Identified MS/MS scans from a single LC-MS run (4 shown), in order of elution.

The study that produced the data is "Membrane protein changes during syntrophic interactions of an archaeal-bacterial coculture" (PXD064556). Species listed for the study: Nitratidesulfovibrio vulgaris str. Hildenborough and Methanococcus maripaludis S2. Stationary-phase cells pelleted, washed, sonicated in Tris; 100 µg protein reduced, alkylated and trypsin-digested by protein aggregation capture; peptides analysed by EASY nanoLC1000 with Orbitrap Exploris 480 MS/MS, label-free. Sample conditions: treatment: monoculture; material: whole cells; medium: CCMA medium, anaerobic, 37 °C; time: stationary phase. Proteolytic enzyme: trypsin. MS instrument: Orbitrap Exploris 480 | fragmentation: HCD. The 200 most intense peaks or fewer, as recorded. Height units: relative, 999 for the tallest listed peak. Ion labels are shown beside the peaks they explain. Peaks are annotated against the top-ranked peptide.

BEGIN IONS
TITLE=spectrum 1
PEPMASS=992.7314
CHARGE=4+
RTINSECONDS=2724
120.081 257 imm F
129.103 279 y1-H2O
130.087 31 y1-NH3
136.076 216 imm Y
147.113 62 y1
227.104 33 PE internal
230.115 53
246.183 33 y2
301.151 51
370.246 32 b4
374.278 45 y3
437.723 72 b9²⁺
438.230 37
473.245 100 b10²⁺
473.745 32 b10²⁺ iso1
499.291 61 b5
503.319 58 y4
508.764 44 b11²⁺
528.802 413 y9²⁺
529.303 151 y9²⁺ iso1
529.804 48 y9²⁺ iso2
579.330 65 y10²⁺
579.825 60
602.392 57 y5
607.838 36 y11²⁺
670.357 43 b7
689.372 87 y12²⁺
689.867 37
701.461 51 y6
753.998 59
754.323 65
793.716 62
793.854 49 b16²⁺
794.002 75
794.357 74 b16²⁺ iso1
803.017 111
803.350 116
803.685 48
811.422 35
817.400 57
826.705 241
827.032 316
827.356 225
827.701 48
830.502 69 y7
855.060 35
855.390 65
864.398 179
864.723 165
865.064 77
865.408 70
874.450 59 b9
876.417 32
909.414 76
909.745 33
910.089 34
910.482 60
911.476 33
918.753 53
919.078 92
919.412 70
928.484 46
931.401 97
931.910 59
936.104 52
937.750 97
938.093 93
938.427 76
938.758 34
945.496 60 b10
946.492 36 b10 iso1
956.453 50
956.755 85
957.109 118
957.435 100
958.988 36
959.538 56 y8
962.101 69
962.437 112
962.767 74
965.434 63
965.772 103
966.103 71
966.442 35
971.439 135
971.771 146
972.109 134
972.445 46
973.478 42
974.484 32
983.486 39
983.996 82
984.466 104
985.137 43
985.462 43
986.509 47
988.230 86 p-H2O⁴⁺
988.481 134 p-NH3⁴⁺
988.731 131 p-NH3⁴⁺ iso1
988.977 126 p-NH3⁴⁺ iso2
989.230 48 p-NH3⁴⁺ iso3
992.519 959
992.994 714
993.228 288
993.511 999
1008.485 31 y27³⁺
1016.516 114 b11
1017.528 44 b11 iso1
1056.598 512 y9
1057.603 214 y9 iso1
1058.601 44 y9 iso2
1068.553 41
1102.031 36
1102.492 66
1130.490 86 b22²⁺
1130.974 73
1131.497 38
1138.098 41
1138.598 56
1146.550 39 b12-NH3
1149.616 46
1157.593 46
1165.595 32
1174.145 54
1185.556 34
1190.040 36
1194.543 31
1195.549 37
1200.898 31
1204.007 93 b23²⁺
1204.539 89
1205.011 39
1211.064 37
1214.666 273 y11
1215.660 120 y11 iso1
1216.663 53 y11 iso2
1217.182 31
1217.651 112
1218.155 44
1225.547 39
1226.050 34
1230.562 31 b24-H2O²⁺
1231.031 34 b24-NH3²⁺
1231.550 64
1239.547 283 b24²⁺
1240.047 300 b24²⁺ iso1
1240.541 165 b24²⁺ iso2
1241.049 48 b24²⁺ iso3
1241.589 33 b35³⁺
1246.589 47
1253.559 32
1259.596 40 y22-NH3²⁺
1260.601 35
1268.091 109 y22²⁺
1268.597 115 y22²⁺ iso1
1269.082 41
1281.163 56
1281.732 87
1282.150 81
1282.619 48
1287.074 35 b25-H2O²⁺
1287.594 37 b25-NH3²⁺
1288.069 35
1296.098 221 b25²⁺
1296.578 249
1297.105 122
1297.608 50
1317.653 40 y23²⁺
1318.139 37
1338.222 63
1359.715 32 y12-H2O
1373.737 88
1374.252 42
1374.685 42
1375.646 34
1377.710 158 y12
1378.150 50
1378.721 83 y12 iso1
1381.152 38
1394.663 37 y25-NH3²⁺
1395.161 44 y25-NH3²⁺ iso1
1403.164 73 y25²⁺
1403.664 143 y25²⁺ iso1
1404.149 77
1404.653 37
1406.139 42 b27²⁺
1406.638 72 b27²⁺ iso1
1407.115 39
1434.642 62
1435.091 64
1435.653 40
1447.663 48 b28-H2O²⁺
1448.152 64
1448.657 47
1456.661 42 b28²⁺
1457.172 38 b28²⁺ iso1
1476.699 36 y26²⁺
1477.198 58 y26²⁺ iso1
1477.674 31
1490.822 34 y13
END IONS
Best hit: AGLKEGNFGAAFGNVDENMLEGFALYGTPEEVVEKVK with a potassium ion in place of a proton (+37.956 Da) (unlocalised) 0.90

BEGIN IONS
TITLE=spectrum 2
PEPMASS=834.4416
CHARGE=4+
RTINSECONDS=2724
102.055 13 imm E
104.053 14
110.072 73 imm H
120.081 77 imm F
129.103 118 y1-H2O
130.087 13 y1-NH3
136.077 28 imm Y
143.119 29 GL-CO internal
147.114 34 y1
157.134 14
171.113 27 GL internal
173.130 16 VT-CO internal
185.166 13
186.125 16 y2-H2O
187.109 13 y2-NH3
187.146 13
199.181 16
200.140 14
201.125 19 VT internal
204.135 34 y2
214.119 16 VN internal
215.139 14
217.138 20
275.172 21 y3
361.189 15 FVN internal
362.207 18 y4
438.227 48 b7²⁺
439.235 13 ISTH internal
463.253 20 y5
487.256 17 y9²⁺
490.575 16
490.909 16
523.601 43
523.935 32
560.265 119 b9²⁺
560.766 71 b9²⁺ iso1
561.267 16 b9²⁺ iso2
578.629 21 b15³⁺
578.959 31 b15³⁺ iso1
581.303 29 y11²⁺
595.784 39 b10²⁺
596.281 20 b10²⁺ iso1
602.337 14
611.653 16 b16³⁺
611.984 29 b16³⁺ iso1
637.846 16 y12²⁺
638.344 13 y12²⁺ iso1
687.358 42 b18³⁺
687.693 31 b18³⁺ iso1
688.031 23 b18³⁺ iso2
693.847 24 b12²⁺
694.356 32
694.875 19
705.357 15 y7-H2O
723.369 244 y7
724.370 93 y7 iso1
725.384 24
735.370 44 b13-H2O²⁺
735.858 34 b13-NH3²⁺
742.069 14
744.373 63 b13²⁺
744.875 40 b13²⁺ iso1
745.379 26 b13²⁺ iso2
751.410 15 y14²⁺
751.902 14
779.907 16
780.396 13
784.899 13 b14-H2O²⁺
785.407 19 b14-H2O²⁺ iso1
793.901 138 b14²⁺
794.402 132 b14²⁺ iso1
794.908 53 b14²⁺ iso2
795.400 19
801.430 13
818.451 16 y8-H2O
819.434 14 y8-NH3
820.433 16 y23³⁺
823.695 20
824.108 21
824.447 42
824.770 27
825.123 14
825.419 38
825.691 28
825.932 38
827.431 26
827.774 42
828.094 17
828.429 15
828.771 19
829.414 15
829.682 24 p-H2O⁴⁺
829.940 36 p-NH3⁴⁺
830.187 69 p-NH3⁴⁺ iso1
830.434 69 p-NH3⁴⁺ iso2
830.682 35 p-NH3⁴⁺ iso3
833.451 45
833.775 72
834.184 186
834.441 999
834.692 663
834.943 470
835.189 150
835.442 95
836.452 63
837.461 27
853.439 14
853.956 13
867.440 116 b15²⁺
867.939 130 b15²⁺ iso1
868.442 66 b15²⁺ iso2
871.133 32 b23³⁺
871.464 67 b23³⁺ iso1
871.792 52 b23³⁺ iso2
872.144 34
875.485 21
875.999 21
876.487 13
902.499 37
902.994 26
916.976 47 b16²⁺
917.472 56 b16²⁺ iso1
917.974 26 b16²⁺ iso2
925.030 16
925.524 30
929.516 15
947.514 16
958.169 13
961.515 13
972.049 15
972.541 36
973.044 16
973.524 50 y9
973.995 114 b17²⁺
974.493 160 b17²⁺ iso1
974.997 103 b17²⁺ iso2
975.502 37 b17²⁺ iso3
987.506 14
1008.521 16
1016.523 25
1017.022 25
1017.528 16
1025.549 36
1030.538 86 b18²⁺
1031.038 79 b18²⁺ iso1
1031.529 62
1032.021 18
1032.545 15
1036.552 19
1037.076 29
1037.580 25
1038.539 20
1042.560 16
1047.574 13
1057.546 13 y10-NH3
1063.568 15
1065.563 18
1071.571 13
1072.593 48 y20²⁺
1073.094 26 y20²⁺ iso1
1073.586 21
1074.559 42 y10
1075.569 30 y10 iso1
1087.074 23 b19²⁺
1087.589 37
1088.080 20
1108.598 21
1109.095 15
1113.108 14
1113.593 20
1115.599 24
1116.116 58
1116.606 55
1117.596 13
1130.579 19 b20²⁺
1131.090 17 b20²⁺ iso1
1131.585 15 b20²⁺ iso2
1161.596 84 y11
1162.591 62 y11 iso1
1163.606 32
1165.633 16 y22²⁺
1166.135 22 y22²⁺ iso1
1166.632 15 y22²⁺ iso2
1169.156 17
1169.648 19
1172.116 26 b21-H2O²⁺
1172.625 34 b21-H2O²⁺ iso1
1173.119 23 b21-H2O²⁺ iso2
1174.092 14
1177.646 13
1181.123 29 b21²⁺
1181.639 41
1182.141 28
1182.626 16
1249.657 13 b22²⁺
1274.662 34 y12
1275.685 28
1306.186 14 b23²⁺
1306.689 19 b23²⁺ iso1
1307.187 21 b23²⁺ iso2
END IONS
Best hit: RYGLRNDEDAPVTVFVNLISTHIPYTSAGK isolated at M+1 0.99
Molecular formula: C149H233N41O46 | Theoretical neutral mass: 3332.7153 Da | Share of listed intensity explained: 47% | Bond coverage: 21 of 29

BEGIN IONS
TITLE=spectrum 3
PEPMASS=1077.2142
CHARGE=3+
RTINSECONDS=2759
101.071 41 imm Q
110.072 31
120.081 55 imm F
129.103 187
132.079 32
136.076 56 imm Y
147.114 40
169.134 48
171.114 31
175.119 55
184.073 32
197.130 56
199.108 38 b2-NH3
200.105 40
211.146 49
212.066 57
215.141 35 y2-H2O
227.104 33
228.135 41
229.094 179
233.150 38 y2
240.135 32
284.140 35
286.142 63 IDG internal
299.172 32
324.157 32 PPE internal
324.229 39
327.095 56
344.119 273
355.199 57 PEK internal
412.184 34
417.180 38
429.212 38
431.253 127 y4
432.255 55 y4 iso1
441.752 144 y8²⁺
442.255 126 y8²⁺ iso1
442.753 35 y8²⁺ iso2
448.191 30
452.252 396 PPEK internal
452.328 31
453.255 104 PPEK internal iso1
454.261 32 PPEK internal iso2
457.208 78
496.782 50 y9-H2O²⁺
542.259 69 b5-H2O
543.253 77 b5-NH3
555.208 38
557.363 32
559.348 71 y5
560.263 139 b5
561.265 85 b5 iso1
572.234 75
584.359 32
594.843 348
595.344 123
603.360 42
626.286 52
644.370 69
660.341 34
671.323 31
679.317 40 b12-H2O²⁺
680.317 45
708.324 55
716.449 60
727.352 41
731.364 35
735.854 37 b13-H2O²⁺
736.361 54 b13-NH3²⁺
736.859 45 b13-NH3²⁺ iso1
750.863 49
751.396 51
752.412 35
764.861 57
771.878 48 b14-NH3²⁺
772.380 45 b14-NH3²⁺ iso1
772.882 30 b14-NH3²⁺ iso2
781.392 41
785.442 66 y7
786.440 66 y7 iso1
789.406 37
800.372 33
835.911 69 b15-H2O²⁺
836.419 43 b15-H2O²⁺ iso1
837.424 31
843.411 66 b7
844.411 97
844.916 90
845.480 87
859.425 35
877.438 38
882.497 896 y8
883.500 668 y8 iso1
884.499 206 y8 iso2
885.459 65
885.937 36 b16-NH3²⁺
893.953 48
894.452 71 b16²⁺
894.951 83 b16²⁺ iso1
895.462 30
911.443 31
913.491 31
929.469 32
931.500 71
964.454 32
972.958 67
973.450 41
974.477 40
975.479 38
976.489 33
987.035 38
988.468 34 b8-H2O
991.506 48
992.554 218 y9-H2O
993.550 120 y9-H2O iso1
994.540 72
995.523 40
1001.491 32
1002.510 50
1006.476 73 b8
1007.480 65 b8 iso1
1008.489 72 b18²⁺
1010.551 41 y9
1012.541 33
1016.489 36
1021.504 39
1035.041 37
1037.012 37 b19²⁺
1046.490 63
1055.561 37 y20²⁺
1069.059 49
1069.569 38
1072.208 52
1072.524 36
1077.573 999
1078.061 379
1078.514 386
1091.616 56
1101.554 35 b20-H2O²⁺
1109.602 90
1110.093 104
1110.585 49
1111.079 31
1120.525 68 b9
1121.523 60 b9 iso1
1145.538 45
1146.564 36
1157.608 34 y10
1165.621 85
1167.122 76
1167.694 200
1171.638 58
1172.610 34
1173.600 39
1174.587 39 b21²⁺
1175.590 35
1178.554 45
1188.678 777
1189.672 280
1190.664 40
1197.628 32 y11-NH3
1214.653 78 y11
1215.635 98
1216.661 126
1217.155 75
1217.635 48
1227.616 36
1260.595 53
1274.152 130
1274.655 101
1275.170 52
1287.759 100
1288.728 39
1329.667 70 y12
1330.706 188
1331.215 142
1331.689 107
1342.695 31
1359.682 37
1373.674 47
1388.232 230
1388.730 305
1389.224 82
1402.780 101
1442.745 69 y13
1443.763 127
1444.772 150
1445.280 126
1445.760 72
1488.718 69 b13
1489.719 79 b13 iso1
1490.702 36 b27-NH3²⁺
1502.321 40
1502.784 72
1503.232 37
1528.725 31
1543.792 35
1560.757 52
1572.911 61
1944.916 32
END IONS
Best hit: KSENTPWYNGPTLAEVIDGFQPPEKPTTL 0.90
Molecular formula: C147H221N35O47 | Theoretical neutral mass: 3228.5979 Da | Share of listed intensity explained: 34% | Bond coverage: 15 of 28

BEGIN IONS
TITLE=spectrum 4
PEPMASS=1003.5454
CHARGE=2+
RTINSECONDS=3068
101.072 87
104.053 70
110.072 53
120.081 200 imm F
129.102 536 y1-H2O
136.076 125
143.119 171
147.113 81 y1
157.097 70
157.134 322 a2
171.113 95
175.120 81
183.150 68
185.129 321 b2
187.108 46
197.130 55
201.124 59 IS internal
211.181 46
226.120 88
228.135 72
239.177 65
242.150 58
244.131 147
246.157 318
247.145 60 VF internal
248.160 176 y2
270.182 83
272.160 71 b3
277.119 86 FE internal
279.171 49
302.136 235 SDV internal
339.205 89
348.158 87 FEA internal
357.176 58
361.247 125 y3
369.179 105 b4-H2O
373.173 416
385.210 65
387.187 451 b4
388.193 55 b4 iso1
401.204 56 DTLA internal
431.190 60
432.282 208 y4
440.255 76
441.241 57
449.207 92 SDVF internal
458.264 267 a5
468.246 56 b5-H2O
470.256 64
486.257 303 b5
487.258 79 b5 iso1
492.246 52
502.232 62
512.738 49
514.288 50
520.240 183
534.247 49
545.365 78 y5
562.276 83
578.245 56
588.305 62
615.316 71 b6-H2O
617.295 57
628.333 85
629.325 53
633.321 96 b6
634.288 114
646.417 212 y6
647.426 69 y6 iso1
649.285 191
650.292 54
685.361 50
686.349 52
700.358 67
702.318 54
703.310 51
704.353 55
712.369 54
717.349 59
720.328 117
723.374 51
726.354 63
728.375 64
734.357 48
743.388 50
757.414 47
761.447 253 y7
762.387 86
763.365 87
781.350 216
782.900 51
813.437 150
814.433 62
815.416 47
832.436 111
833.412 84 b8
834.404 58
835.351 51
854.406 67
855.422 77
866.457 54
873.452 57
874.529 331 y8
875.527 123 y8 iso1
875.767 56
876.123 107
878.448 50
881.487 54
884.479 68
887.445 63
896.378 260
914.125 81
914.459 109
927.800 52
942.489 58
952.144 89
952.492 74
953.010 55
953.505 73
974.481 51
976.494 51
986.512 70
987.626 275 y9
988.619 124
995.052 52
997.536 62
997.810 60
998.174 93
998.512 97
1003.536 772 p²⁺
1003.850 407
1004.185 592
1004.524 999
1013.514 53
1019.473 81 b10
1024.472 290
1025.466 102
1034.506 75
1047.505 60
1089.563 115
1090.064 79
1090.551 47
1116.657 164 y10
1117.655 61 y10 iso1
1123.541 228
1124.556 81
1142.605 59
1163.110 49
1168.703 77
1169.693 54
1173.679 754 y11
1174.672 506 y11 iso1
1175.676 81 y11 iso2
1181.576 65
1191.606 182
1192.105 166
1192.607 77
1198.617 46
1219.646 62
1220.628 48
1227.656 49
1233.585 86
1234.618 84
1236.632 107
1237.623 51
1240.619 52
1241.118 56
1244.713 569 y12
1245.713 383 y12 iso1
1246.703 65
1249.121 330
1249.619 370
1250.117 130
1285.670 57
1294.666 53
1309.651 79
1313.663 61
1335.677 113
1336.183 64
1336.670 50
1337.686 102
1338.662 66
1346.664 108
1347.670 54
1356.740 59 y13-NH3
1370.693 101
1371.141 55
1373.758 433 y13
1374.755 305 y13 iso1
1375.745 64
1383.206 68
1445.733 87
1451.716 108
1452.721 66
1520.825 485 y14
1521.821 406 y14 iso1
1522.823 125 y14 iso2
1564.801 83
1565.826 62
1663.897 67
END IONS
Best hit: AISDVFEAGEIIDTLAITK 0.99
Molecular formula: C90H148N20O31 | Theoretical neutral mass: 2005.0619 Da | Share of listed intensity explained: 42% | Bond coverage: 17 of 18